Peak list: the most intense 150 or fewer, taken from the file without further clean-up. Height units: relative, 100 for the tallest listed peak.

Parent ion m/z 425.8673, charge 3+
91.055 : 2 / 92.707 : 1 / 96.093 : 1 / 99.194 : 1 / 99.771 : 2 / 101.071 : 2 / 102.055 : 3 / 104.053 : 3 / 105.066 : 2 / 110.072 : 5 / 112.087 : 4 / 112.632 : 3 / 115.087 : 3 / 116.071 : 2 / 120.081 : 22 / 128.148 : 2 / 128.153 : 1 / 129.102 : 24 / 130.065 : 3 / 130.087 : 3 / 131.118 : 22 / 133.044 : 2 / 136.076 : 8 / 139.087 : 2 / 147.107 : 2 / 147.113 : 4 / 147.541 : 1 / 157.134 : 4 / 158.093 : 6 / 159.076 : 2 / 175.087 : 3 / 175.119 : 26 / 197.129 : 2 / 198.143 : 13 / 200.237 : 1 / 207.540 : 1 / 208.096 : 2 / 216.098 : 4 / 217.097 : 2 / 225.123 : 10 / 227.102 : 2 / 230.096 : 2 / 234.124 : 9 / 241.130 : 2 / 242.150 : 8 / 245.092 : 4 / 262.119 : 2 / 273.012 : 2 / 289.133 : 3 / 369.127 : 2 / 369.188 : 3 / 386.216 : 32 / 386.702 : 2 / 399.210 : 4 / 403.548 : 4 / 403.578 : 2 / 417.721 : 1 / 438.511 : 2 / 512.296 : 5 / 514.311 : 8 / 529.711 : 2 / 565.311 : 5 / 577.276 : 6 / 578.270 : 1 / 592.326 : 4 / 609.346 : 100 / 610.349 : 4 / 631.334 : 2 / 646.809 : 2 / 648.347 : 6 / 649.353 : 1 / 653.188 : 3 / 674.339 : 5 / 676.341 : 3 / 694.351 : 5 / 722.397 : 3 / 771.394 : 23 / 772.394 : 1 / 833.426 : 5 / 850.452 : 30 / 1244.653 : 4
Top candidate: NFNEPC(cam)KPNR
ID confidence: 99%
Modified residues: carbamidomethylation on C6 | Chemical formula: C53H82N18O17S | Calculated monoisotopic mass: 1274.5826 Da | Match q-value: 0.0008 | Precursor neutral mass: 1274.580 Da
Identified fragments: [(386.216, "y3"), (175.119, "y1"), (771.394, "y6"), (120.081, "imm(F)"), (234.124, "a2"), (514.311, "y4"), (158.093, "y1-NH3"), (674.339, "y5"), (245.092, "b2-NH3"), (112.087, "imm(R-NH3)"), (102.055, "imm(E)"), (369.188, "y3-NH3"), (262.119, "b2"), (133.044, "imm(C(cam))"), (772.394, "y6 isotope")]

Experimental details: The sample originates from Schistosoma mansoni. Conditions of this sample: material: esophageal fragment; time: adult, 45 days after mouse infection. Digestion was done with trypsin.